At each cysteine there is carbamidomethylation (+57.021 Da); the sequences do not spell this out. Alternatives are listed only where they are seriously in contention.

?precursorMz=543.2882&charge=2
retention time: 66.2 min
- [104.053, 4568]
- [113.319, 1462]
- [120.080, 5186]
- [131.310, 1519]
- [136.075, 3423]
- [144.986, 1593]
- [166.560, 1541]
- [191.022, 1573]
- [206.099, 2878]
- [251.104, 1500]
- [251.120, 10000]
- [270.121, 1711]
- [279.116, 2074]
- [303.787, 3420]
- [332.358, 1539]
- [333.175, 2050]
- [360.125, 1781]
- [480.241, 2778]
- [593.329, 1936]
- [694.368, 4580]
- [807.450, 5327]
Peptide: MFLTLFGEK (99%)
Modified residues: none | Chemical formula: C52H80N10O13S | Bonds covered: 5 of 8 | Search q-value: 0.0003 | Precursor neutral mass: 1084.562 Da | Specificity: one end was not made by the enzyme | Residues whose order the peaks leave open: M1-F2, G7-K9
Fragment ions: 104.053 imm M, 120.080 imm F, 251.120 a2, 279.116 b2, 333.175 y3, 480.241 y4, 593.329 y5, 694.368 y6, 807.450 y7

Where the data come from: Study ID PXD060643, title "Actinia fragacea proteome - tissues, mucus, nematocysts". The sample under study is from Actinia fragacea. Recorded for this sample: extract: SDT buffer protein extract, trypsin digest. The digestion used trypsin. Precursors were fragmented using HCD; instrument: Q Exactive HF.